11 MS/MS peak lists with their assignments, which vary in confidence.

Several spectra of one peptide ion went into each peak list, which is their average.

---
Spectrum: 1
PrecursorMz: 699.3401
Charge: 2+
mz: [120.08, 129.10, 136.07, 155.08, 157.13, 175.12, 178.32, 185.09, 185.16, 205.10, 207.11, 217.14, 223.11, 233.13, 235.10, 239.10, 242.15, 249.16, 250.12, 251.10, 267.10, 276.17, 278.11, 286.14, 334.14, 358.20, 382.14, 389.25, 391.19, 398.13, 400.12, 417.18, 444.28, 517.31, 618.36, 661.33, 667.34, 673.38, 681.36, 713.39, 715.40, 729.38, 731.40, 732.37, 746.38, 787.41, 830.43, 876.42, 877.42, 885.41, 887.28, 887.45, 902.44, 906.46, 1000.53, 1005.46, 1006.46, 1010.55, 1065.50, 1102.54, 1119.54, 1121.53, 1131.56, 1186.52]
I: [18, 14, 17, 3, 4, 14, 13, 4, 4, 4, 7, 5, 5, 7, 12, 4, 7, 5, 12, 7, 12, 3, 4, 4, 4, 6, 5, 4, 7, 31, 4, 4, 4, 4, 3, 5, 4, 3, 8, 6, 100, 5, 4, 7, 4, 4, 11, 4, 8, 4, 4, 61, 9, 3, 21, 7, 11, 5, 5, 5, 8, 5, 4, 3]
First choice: YAM(diox)IGDPTGALTR
Certainty: 99%
Theoretical neutral mass: 1396.6657 Da
Peak assignments:
715.40 y7
887.45 y9
398.13 b3
1000.53 y10
136.07 immonium Y
175.12 y1
235.10 b2
830.43 y8
207.11 a2
242.15 int(GAL)
358.20 y7++
517.31 y5
334.14 int(M(diox)IG)
389.25 y3
286.14 int(IGD)
276.17 y2
618.36 y6

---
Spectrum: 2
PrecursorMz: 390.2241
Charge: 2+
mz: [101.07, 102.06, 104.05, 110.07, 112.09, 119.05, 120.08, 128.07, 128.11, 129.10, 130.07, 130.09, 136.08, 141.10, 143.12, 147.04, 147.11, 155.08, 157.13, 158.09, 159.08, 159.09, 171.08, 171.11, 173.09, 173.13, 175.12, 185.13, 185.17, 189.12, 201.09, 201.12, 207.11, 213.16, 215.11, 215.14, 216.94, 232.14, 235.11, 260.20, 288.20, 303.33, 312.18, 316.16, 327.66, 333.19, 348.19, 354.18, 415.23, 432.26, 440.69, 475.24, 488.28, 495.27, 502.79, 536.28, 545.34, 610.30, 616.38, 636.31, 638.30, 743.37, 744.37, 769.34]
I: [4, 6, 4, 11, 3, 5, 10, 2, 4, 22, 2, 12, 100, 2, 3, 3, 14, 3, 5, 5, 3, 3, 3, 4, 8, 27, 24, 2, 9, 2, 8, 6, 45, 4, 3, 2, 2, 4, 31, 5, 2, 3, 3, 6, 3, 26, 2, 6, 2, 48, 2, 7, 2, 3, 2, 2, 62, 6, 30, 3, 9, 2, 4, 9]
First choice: YAIVTGR
Certainty: 99%
Theoretical neutral mass: 778.4337 Da
Peak assignments:
136.08 immonium Y
545.34 y5
432.26 y4
207.11 a2
235.11 b2
616.38 y6
173.13 int(VT-CO)
333.19 y3
175.12 y1
185.17 int(IV-CO)
316.16 y3-NH3
201.12 int(VT)
158.09 y1-NH3
157.13 int(AI-CO)
232.14 y2
213.16 int(IV)
112.09 immonium R-NH3
215.11 y2-NH3
159.08 int(TG)
348.19 b3
185.13 int(AI)
415.23 y4-NH3

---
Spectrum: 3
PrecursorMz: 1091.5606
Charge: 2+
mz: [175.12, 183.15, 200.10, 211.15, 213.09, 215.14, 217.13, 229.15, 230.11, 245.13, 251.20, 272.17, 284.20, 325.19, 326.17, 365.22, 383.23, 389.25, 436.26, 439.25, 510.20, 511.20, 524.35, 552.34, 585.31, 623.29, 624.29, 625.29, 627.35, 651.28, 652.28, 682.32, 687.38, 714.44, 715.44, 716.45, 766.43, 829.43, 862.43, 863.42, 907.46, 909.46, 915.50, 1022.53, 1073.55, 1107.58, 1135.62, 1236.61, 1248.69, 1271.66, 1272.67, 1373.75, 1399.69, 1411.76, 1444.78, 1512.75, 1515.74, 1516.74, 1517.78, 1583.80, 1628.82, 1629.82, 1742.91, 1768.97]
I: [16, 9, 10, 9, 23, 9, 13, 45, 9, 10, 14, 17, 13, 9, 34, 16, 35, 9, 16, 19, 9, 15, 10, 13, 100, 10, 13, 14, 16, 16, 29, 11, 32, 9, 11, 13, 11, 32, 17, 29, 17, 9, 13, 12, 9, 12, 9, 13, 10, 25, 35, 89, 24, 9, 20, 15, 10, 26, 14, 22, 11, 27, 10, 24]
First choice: ASNAAAIALYESLGFNEATIR
Certainty: 90%
Theoretical neutral mass: 2181.1066 Da
Peak assignments:
1399.69 y12
1583.80 y14
907.46 y8
175.12 y1
1512.75 y13
1236.61 y11
1107.58 y10
766.43 b9-NH3
245.13 a3
389.25 y3

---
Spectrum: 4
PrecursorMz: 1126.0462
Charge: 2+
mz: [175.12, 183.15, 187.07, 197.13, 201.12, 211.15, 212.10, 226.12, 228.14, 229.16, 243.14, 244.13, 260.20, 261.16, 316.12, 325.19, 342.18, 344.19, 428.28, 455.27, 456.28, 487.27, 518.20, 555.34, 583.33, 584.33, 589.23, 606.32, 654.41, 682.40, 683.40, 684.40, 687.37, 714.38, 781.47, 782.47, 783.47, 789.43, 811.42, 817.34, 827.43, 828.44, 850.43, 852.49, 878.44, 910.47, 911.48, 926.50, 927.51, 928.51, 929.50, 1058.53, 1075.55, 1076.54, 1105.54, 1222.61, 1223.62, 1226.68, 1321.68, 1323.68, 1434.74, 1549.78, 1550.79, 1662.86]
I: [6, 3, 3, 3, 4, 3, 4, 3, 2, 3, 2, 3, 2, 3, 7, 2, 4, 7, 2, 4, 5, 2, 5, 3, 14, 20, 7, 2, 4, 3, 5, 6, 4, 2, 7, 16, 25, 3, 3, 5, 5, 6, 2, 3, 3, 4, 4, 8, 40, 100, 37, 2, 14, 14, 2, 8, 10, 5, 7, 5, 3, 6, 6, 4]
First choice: DAEMAALDIVFPQYGFAQHK
Certainty: 90%
Theoretical neutral mass: 2250.0779 Da
Peak assignments:
1076.54 y9 isotope
1075.55 y9
1223.62 y10 isotope
1222.61 y10
316.12 b3
589.23 b6
1321.68 y11
1550.79 y13 isotope
1549.78 y13
518.20 b5
817.34 b8
1662.86 y14
687.37 y6
1434.74 y12
187.07 b2
850.43 y7
1058.53 y9-NH3

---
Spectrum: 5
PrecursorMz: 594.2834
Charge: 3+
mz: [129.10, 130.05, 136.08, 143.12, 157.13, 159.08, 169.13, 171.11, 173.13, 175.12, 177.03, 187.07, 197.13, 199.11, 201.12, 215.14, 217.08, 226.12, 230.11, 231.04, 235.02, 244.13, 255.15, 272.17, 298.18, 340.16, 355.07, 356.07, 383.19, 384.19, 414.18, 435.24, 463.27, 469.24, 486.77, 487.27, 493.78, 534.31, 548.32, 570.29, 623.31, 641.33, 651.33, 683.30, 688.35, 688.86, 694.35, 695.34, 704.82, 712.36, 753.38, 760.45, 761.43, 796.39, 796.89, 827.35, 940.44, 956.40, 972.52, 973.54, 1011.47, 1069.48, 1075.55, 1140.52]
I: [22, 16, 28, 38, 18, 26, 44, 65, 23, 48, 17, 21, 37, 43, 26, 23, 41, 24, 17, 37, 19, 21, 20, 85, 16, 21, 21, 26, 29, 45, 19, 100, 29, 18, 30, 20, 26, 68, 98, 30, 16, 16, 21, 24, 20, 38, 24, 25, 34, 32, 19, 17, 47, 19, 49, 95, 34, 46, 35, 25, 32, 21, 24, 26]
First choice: TPVGNTAAIC(gsh)IYPR
Certainty: 99%
Theoretical neutral mass: 1779.8284 Da
Peak assignments:
435.24 y3
548.32 y4
272.17 y2
171.11 a2
175.12 y1
956.40 y5
199.11 b2
704.82 y10-H2O++
712.36 b8
570.29 b6
136.08 immonium Y
1140.52 y7
695.34 b8-NH3
694.35 b8-H2O
226.12 int(TAA-H2O)
1069.48 y6
244.13 int(TAA)
255.15 y2-NH3
469.24 b5
623.31 b7-H2O
641.33 b7
298.18 b3

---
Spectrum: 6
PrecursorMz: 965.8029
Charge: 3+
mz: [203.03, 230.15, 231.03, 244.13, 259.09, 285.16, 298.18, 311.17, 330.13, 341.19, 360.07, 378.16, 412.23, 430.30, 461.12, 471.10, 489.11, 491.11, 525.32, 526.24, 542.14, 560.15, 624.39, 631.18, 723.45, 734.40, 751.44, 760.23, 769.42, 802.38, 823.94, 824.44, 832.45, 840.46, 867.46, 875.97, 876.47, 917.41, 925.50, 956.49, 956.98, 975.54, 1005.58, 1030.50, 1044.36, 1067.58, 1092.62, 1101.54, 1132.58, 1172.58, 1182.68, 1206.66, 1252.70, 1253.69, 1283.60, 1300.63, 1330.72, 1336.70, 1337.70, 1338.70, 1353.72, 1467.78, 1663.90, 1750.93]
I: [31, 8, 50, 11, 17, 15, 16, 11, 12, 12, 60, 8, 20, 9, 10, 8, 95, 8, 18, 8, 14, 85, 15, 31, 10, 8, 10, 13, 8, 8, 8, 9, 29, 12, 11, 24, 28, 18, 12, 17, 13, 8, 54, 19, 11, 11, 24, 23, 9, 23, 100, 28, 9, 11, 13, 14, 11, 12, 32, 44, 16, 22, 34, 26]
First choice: AC(cam)EEAAEGQ(deam)VVSPVNFNSPGQVVIAGHK
Certainty: 99%
Theoretical neutral mass: 2894.3869 Da
Peak assignments:
1005.58 y10
1663.90 y16
832.45 y16++
876.47 y17++ isotope
1206.66 y12
1750.93 y17
1092.62 y11
875.97 y17++
1467.78 y14
412.23 y4
525.32 y5
1353.72 y13
285.16 int(GQV)
624.39 y6
1336.70 y13-NH3
330.13 int(EEA)
341.19 y3
925.50 y18++
311.17 int(PVN)
867.46 y17-NH3++
723.45 y7
824.44 y16-NH3++ isotope
1132.58 y22++
823.94 y16-NH3++
734.40 y14++

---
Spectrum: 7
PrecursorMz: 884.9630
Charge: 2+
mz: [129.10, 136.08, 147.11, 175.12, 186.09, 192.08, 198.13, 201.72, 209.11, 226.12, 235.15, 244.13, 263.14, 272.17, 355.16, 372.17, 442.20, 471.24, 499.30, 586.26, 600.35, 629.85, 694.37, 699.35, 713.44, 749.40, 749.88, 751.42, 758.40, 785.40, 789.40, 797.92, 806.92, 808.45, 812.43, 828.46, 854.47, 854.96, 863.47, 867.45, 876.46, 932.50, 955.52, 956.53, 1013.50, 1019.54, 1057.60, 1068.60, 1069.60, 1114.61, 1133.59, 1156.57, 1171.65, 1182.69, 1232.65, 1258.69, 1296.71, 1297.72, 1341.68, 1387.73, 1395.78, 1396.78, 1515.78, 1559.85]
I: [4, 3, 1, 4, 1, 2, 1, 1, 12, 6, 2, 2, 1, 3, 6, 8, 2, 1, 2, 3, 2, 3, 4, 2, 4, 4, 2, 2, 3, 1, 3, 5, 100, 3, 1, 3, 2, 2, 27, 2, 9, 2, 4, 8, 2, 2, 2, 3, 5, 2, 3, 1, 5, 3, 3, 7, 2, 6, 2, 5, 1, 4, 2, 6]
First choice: (carb)-IPQESGGTKDITGGLPR
Certainty: 99%
Theoretical neutral mass: 1767.9115 Da
Peak assignments:
806.92 y16++
876.46 parent-NH3++
1258.69 y13
226.12 int(PQ)
355.16 int(PQE)
1387.73 y14
797.92 b16++
1171.65 y12
129.10 a1
175.12 y1
694.37 y14++
713.44 y7
749.40 b15++
789.40 b16-NH3++
828.46 y8
758.40 y15++
272.17 y2
629.85 y13++
600.35 y6
1114.61 y11
442.20 int(PQES)
499.30 y5
749.88 y15-NH3++
244.13 int(KD)
1057.60 y10
1515.78 y15
471.24 b9++
198.13 int(PQ-CO)

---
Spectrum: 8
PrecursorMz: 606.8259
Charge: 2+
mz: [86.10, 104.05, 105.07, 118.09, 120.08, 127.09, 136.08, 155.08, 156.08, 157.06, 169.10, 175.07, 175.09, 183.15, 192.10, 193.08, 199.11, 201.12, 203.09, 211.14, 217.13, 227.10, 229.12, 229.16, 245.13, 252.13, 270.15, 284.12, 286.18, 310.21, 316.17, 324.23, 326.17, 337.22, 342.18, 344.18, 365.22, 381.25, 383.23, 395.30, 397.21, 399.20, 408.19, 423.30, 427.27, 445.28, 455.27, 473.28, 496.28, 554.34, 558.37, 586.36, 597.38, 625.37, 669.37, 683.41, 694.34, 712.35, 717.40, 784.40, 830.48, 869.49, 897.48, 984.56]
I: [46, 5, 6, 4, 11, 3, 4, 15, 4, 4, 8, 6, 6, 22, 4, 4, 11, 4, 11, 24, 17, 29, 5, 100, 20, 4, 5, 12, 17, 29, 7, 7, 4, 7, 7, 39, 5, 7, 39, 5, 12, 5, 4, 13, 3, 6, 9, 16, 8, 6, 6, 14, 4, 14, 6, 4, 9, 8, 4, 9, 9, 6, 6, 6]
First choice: MALLDFFLSR
Certainty: 90%
Theoretical neutral mass: 1211.6373 Da
Peak assignments:
86.10 immonium L/I
203.09 b2
120.08 immonium F
784.40 y6
316.17 b3
897.48 y7
175.09 a2
669.37 y5
104.05 immonium M

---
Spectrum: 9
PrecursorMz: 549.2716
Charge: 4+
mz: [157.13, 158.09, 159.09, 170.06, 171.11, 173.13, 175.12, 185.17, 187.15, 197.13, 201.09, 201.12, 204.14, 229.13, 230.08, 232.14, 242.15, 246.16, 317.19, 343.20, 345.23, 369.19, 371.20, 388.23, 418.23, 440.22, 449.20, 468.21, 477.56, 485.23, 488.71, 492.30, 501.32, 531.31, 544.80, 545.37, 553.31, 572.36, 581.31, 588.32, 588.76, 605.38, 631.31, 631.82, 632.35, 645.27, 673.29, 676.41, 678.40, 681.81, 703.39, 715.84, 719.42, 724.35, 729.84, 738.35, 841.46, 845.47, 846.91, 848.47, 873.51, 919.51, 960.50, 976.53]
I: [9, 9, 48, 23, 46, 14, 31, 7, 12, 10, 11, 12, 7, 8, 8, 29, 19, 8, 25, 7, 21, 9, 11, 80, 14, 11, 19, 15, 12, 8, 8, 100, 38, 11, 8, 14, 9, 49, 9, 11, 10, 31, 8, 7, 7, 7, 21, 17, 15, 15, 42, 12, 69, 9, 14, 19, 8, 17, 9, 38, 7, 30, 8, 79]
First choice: WSLVGEHNM(ox)HNGLMAIAAAR
Certainty: 55%
Also possible: WSLVGEHNMHNGLM(ox)AIAAAR, probability 30%; W(ox)SLVGEHNMHNGLMAIAAAR, probability 5%
These differ only in where the modification sits.
Peak assignments under the best match:
388.23 y4
572.36 y6
159.09 immonium W
703.39 y7
501.32 y5
175.12 y1
317.19 y3
158.09 y1-NH3
369.19 b3-H2O
229.13 y2-NH3
246.16 y2
873.51 y9

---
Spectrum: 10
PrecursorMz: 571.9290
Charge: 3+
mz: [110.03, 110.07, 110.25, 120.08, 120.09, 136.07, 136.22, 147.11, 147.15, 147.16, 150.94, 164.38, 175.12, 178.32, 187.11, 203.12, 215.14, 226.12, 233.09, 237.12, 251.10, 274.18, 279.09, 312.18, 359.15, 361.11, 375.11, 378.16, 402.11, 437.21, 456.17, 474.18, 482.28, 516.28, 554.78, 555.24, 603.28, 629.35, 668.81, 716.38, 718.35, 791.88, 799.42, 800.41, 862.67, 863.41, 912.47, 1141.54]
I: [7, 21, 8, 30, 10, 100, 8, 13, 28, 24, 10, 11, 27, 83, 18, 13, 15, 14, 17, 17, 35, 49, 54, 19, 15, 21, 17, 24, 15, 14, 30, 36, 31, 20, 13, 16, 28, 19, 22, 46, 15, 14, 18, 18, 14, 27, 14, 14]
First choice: YDVMNDLM(ox)SFGIHR
Certainty: 98%
Theoretical neutral mass: 1712.7651 Da
Peak assignments:
136.07 immonium Y
279.09 b2
716.38 y6
251.10 a2
482.28 y4
120.08 immonium F
603.28 y10++
175.12 y1
863.41 y7
378.16 b3
668.81 y11++
110.07 immonium H
361.11 int(MND)
629.35 y5
312.18 y2
799.42 y7-CH4SO
718.35 y12++

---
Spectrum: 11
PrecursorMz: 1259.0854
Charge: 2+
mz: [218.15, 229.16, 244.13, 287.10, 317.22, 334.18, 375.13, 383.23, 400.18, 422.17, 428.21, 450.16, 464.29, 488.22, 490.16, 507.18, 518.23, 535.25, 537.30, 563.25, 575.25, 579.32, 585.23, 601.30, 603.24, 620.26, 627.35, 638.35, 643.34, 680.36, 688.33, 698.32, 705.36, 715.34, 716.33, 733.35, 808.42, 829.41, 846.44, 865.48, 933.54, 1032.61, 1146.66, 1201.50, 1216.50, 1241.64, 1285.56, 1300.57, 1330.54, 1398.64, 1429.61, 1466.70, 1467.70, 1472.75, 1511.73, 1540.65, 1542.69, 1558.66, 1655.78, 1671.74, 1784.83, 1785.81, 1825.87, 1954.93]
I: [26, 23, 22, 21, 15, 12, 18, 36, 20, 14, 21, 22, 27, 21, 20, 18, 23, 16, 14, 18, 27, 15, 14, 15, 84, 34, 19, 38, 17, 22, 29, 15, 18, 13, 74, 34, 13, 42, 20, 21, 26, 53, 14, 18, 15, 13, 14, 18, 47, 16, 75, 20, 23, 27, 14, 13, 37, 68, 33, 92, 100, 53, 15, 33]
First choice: IDGNYGIILEVNC(gsh)QTDFVAK
Certainty: 99%
Theoretical neutral mass: 2516.1563 Da
Peak assignments:
1784.83 y13
1671.74 y12
603.24 b6-NH3
1429.61 y10
716.33 b7-NH3
1558.66 y11
1785.81 y13 isotope
1330.54 y9
829.41 b8-NH3
733.35 b7
620.26 b6
1954.93 y15
464.29 y4
218.15 y2
680.36 y6
450.16 int(DGNY)
287.10 int(DGN)
400.18 b4
846.44 b8
563.25 b5
705.36 a7
535.25 a5
317.22 y3
1216.50 y8
579.32 y5
715.34 b7-H2O
808.42 y7
1540.65 y11-H2O
334.18 int(YGI)

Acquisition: The sample analysed here came from Escherichia coli. Fragmentation technique: HCD.